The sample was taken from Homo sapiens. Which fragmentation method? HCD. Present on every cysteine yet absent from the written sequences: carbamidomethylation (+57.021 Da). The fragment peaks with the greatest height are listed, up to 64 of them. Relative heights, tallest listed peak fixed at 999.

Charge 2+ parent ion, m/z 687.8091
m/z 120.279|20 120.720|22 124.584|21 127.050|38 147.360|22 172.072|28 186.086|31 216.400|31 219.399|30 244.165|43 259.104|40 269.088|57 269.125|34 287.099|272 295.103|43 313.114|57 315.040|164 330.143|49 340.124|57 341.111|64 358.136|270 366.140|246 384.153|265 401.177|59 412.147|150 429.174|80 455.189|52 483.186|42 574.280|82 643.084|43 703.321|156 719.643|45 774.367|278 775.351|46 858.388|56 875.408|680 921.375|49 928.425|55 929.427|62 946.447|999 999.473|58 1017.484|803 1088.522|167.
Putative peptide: NGN(deam)AAATAEENSPK
Assignment confidence: 0.75
Other contenders: N(deam)GNAAATAEENSPK, 0.20
Same sequence; the site is what is uncertain.
Neutral mass: 1373.604 Da
Assignments under the best match: y2 = 244.165, y5 = 574.280, y6 = 703.321, y7 = 774.367, y8 = 875.408, y9 = 946.447, y10 = 1017.484, y11 = 1088.522, b2 = 172.072, b3 = 287.099, b4 = 358.136, b5 = 429.174, y8-NH3 = 858.388, y9-NH3 = 929.427, y10-H2O = 999.473, b3-H2O = 269.088, b4-H2O = 340.124, b4-NH3 = 341.111, b5-NH3 = 412.147, b6-NH3 = 483.186, a3 = 259.104, a4 = 330.143, a5 = 401.177